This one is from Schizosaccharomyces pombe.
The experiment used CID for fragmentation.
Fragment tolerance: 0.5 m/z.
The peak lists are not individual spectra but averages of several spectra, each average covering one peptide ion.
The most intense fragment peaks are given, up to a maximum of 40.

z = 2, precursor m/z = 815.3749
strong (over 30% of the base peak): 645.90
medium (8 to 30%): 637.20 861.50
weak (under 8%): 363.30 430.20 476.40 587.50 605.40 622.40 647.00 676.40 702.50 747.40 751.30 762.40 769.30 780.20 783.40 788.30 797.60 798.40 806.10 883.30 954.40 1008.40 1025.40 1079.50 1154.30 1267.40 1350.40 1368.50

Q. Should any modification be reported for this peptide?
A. Yes. Mods: cyclisation to pyroglutamate on Q1 and oxidation on M7.

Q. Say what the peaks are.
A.
363.30  y(3)
476.40  y(4)
622.40  b(6)
637.20  y(12)-H2O++ or y(12)-NH3++
645.90  y(12)++
676.40  y(6)
702.50  y(13)++
747.40  y(7)
751.30  b(7)-H2O
769.30  b(7)
861.50  y(8)
883.30  b(8)
954.40  b(9)
1025.40  b(10)
1079.50  y(10)
1154.30  b(11)
1267.40  b(12)
1368.50  b(13)

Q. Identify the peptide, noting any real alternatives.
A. Q[-17.0265]DLPNAM[+15.9949]NAAEITDK - firm, 99%

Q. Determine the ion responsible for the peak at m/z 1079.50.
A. m/z 1079.50 is identified as y(10), representing the last 10 residues (AMNAAEITDK), charge 1+.

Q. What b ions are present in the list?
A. b6, b7, b8, b9, b10, b11, b12 and b13.

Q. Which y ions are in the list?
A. y3, y4, y6, y7, y8, y10, y12 and y13.